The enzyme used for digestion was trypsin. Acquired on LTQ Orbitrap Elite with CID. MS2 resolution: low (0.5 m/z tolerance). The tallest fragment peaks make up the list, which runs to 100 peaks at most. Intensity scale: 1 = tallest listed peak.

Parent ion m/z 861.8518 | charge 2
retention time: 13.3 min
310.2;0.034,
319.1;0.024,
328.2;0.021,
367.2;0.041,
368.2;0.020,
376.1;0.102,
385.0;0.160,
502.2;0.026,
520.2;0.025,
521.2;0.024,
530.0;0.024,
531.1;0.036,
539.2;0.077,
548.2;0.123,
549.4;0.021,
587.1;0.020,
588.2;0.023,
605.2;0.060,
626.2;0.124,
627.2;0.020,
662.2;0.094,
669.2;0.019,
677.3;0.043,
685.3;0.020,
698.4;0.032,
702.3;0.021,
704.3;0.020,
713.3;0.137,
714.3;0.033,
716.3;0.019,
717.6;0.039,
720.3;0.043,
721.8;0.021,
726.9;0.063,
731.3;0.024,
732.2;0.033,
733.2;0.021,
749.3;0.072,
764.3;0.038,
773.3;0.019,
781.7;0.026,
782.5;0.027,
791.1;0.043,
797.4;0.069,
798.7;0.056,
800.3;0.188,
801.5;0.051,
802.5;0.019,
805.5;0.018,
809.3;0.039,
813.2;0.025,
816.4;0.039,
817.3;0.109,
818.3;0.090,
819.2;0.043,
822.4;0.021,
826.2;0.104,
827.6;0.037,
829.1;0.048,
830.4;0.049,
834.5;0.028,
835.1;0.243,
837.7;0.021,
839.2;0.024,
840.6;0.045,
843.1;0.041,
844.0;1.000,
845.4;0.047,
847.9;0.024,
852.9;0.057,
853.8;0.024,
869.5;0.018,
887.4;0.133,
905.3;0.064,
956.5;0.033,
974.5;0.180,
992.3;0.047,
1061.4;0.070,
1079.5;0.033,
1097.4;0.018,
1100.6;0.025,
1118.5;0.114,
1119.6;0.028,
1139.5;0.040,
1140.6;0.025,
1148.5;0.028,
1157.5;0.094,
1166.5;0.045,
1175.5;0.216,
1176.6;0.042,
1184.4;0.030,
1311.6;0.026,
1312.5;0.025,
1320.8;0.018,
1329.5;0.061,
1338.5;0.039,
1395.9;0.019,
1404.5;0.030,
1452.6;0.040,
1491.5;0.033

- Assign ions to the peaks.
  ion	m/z
y3	319.1
y4	376.1
y5	539.2
y6	626.2
y7	713.3
y8	800.3
y9	887.4
y10	974.5
y11	1061.4
y12	1118.5
y13	1175.5
y14	1338.5
y16	1452.6
b3	328.2
b4	385.0
b5	548.2
b6	605.2
b7	662.2
b8	749.3
b12	1097.4
b13	1184.4
b15	1404.5
b16	1491.5
y13-18	1157.5
b3-18	310.2
b4-18	367.2
b5-17	531.1
b8-18	731.3
b8-17	732.2
b10-18	905.3
b11-18	992.3
b13-18	1166.5
b14-18	1329.5
a5	520.2
y6 iso1	627.2
y7 iso1	714.3
y8 iso1	801.5
y12 iso1	1119.6
y13 iso1	1176.6

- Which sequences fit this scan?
  [+27.9949]-NQGGYGGSSSSSSYGSGR
ID confidence: 90%
Next best: none

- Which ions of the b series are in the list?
  b3, b4, b5, b6, b7, b8, b12, b13, b15 and b16.

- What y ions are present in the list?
  y3, y4, y5, y6, y7, y8, y9, y10, y11, y12, y13, y14 and y16.

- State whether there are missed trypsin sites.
  No.